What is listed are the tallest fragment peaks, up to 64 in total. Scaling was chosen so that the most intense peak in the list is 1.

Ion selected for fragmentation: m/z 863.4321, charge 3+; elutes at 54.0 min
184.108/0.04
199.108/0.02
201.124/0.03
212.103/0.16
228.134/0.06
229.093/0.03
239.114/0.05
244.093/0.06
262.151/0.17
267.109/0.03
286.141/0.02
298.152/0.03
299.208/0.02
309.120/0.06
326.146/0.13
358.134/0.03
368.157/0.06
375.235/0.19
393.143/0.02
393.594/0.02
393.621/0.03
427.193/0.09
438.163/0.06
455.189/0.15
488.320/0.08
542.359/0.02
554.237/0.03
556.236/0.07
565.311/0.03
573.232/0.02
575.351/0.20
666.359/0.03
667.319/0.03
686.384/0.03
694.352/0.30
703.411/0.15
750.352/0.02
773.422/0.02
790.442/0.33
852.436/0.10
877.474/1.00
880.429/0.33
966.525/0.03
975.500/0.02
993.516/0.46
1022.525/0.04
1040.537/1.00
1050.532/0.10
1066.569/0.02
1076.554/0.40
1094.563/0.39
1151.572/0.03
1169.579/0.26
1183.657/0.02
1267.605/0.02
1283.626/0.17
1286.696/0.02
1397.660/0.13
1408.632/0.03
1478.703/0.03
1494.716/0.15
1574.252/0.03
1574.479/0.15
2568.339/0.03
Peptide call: GGLVTHEWITPNNEYSSQSIISR
P(correct): 0.75
Interpreted peaks:
184.108/0.04 <int(PN-CO)>
199.108/0.02 <int(TP)>
201.124/0.03 <int(VT)>
212.103/0.16 <int(PN)>
228.134/0.06 <b3>
229.093/0.03 <int(NN)>
239.114/0.05 <int(TH)>
244.093/0.06 <int(NE)>
262.151/0.17 <y2>
267.109/0.03 <int(HE)>
286.141/0.02 <?>
298.152/0.03 <?>
299.208/0.02 <?>
309.120/0.06 <?>
326.146/0.13 <int(PNN)>
358.134/0.03 <int(NNE)>
368.157/0.06 <int(THE)>
375.235/0.19 <y3>
393.143/0.02 <?>
393.594/0.02 <?>
393.621/0.03 <?>
427.193/0.09 <int(TPNN)>
438.163/0.06 <?>
455.189/0.15 <int(PNNE)>
488.320/0.08 <y4>
542.359/0.02 <?>
554.237/0.03 <int(THEW)>
556.236/0.07 <?>
565.311/0.03 <b6>
573.232/0.02 <?>
575.351/0.20 <y5>
666.359/0.03 <a7>
667.319/0.03 <?>
686.384/0.03 <y6-NH3>
694.352/0.30 <b7>
703.411/0.15 <y6>
750.352/0.02 <?>
773.422/0.02 <y7-NH3>
790.442/0.33 <y7>
852.436/0.10 <a8>
877.474/1.00 <y8>
880.429/0.33 <b8>
966.525/0.03 <?>
975.500/0.02 <b9-H2O>
993.516/0.46 <b9>
1022.525/0.04 <y9-H2O>
1040.537/1.00 <y9>
1050.532/0.10 <?>
1066.569/0.02 <a10>
1076.554/0.40 <b10-H2O>
1094.563/0.39 <b10>
1151.572/0.03 <y10-H2O>
1169.579/0.26 <y10>
1183.657/0.02 <?>
1267.605/0.02 <?>
1283.626/0.17 <y11>
1286.696/0.02 <?>
1397.660/0.13 <y12>
1408.632/0.03 <?>
1478.703/0.03 <?>
1494.716/0.15 <y13>
1574.252/0.03 <?>
1574.479/0.15 <?>
2568.339/0.03 <?>

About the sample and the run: Organism: Schistosoma mansoni. The study maps the proteins of the esophagus and gut of adult Schistosoma mansoni to find vaccine candidates targeted by protective immunity. Dissected esophageal fragments and male heads were compared by shotgun proteomics with the posterior third of the male body, used as a reference proteome for relative quantification. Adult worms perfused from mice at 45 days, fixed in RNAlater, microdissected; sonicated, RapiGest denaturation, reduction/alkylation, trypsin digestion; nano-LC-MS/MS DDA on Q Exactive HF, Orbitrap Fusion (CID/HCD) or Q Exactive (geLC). The protein sample was treated with trypsin for digestion.